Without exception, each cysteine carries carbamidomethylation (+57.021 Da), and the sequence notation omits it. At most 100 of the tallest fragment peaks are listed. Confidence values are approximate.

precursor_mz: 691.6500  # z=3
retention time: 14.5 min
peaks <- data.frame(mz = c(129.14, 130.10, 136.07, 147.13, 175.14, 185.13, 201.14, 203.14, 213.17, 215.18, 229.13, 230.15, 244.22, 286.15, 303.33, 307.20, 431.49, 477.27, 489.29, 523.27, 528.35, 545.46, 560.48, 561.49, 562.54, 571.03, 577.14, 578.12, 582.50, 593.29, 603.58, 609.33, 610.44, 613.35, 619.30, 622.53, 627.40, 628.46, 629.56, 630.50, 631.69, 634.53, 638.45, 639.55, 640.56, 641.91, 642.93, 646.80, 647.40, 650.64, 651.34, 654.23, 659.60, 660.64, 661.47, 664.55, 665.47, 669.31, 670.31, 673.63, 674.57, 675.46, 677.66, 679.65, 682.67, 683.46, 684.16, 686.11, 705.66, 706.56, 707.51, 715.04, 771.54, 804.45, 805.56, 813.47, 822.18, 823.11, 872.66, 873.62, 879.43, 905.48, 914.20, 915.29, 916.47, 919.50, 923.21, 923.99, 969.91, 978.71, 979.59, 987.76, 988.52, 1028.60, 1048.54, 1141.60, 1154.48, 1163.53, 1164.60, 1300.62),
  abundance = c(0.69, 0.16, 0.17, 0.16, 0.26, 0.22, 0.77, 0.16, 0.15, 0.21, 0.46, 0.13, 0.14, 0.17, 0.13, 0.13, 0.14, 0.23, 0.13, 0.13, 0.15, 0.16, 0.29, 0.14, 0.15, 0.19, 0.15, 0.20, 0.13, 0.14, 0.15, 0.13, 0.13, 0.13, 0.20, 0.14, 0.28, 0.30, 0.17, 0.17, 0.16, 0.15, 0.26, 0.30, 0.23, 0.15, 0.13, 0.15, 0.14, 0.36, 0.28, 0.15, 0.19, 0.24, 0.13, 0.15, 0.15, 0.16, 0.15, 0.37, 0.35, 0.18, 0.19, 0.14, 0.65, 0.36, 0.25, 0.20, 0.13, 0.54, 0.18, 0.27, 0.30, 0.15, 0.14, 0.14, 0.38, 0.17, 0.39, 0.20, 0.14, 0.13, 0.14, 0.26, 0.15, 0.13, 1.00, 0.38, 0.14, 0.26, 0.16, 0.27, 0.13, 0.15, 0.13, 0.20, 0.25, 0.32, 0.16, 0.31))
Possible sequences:
1. VETTTIQHDEDEDEKQR (prob. 99%)
PTMs: none | Monoisotopic mass: 2071.9294 Da | Explained intensity: 32% | Backbone bonds with an ion: 13 of 16 | Neutral mass: 2071.928 Da
Peak identities: y15 2+ (923.21) | a2 (201.14) | b2 (229.13) | y14 2+ (872.66) | y13 2+ or b14 2+ (822.18) | y10 2+ (650.64) | y9 (1163.53) | y10 (1300.62) | y12 2+ (771.54) | y4 (560.48) | b6-H2O (627.40) | y11 2+ (715.04) | y16 2+ (987.76) | y1 (175.14) | b10 (1154.48) | y2-NH3 (286.15) | y9 isotope (1164.60) | y6 (804.45) | y4 isotope (561.49) | y7 (919.50) | y8 (1048.54) | y2 (303.33) | y9 2+ (582.50)

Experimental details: Taxonomy: Exaiptasia diaphana. Conditions of this sample: material: host tissue fraction (symbionts removed). Digestion enzyme: trypsin. Setup: Orbitrap Fusion Lumos, HCD. Fragments were measured at unit resolution, so match them within 0.5 m/z.